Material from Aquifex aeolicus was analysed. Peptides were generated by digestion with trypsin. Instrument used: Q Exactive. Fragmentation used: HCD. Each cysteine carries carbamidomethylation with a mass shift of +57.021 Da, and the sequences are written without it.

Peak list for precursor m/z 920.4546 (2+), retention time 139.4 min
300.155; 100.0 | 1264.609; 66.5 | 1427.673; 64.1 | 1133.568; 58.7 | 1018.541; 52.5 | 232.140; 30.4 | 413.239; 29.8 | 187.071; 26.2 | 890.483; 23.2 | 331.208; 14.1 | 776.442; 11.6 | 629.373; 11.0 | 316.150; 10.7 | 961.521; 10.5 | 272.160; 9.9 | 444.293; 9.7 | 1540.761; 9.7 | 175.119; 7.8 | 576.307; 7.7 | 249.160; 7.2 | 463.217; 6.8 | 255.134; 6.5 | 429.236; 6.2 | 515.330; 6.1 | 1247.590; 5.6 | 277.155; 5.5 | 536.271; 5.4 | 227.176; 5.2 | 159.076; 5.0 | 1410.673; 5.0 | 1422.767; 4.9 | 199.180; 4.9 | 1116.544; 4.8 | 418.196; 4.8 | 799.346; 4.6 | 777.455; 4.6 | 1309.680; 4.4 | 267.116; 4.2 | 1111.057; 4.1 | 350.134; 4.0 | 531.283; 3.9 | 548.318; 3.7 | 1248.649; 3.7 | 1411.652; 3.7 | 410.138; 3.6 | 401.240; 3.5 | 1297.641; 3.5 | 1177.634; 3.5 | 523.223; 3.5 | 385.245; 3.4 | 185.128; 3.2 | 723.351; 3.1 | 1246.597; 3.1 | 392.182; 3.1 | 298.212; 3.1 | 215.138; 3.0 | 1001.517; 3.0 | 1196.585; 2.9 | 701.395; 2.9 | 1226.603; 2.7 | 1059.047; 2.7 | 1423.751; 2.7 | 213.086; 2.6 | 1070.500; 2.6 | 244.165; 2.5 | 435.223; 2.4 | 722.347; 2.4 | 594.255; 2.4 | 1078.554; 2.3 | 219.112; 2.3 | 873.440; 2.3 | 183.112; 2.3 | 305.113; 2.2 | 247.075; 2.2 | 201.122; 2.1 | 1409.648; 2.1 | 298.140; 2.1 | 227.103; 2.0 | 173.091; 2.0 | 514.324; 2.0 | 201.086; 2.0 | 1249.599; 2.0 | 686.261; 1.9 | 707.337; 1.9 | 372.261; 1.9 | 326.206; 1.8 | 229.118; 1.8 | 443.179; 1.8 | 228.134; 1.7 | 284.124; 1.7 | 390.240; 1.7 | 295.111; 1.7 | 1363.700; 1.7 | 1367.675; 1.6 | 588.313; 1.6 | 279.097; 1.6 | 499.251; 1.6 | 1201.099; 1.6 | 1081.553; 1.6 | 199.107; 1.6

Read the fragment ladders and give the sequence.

Precursor: m/z 920.4546; charge: 2+; neutral mass: 1838.895 Da.

y series, C-terminal end first, starting from the mass of water plus a proton (19.018):
y1 175.119: +156.101 = R
y2 232.140: +57.021 = G
y3 331.208: +99.068 = V
y4 444.293: +113.085 = L/I
y5 515.330: +71.037 = A
y6 629.373: +114.043 = N
y7 776.442: +147.069 = F
y8 890.483: +114.041 = N
y9 961.521: +71.038 = A
y10 1018.541: +57.020 = G
y11 1133.568: +115.027 = D
y12 1264.609: +131.041 = M
y13 1427.673: +163.064 = Y
y14 1540.761: +113.088 = L/I
What remains between the final y ion and the whole peptide (MH+)? 299.14 = a gap that this step does not resolve

Reading the b ions from the N-terminus, with a proton (1.007) as the start:
b? 187.071: +186.064 = a mass that would fit W, or A + D, or E + G
b? 300.155: +113.084 = L/I
b? 413.239: +113.084 = L/I
b? 576.307: +163.068 = Y
b? 707.337: +131.030 = M

Putting the steps together: (186.064 Da)LLYMDGANFNALVGR. This is not a full sequence. L = Leu or Ile.

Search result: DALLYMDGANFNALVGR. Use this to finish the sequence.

The gap of 186.064 is DA, calculated 186.064.
Whole peptide: calculated 1838.899 Da, measured 1838.895.

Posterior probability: 0.99
Fragment annotation: a2 at 159.076; y1 at 175.119; internal AL at 185.128; b2 at 187.071; internal LL-CO at 199.180; internal LL at 227.176; y2 at 232.140; internal MD at 247.075; internal LY-CO at 249.160; internal YM-CO at 267.116; a3 at 272.160; internal LY at 277.155; internal YM at 295.111; internal ALL at 298.212; b3 at 300.155; y3 at 331.208; a4 at 385.245; internal LLY at 390.240; internal YMD at 410.138; b4 at 413.239; y4 at 444.293; y5 at 515.330; internal LYMD at 523.223; b5 at 576.307; y6 at 629.373; b6 at 707.337; y7 at 776.442; y8 at 890.483; y9 at 961.521; y10-NH3 at 1001.517; y10 at 1018.541; y11-NH3 at 1116.544; y11 at 1133.568; y12-H2O at 1246.597; y12-NH3 at 1247.590; y12 at 1264.609; y13 at 1427.673; y14 at 1540.761